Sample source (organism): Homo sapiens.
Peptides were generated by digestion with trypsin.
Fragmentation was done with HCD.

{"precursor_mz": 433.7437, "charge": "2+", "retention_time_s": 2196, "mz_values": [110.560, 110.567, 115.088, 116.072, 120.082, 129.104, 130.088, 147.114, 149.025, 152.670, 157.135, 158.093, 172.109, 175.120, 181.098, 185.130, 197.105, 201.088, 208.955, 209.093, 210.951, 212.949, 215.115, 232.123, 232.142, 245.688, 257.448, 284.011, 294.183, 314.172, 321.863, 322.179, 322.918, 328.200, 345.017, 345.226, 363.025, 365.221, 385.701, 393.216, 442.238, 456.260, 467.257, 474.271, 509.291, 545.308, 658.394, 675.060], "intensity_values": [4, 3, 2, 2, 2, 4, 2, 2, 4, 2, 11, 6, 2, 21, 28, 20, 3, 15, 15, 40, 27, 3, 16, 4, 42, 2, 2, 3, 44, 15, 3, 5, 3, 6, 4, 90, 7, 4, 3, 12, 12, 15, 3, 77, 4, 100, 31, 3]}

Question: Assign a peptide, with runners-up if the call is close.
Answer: [Gln->pyro-Glu]-QPIAEIGR
Conf.: 0.99
Other contenders: none in contention

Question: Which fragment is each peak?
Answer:
| m/z | ion |
|---|---|
| 157.135 | int. IA-CO |
| 158.093 | y1-NH3 |
| 175.120 | y1 |
| 181.098 | a2 |
| 185.130 | int. IA |
| 201.088 | int. AE |
| 209.093 | b2 |
| 215.115 | y2-NH3 |
| 232.142 | y2 |
| 294.183 | a3 |
| 314.172 | int. IAE |
| 322.179 | b3 |
| 328.200 | y3-NH3 |
| 345.226 | y3 |
| 365.221 | a4 |
| 393.216 | b4 |
| 456.260 | y4-H2O |
| 474.271 | y4 |
| 545.308 | y5 |
| 658.394 | y6 |

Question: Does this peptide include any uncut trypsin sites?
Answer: Zero missed sites.

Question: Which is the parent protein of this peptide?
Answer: Cysteine desulfurase (NFS1, Q9Y697), residues 213 to 220.